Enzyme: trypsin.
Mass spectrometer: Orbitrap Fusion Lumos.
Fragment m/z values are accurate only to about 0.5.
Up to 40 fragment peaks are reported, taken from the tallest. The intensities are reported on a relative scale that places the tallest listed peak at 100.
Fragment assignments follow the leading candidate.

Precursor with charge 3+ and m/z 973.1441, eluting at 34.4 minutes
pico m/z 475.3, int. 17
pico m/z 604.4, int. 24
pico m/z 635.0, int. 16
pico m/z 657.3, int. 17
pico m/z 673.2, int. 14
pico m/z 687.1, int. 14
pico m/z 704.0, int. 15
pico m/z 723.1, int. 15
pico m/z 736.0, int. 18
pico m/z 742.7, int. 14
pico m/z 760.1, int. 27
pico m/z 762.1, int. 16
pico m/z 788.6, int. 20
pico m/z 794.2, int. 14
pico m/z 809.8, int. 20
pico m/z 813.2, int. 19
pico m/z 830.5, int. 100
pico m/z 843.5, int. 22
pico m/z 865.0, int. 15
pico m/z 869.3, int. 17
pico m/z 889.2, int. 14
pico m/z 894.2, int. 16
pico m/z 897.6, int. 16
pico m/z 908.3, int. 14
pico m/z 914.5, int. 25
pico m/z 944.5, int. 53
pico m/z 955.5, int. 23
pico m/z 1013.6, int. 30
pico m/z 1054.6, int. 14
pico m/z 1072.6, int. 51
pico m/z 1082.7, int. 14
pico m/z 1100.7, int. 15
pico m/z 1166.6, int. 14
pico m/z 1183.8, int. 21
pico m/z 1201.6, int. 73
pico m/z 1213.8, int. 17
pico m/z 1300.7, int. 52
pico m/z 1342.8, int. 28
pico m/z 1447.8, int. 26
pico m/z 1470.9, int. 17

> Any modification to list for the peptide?
No, none.

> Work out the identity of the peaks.
830.5,y7
1201.6,y10
944.5,y8
1300.7,y11
1072.6,y9
1013.6,b10
1342.8,b13
1447.8,y12
914.5,b9
604.4,y5
843.5,b8
809.8,b15^2+
788.6,y13^2+
736.0,b14^2+
475.3,y4
1470.9,b14
1100.7,b11
1054.6,y9-18
1082.7,b11-18
1166.6,y21^2+

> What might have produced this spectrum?
TKIDQAGEAVSLEQFVEQNPEESNVR (prob. 99%)

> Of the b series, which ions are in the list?
b8, b9, b10, b11, b13, b14 and b15.

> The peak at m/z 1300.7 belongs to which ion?
The annotation at m/z 1300.7 is y11, which stands for the last 11 residues (VEQNPEESNVR), charge 1+.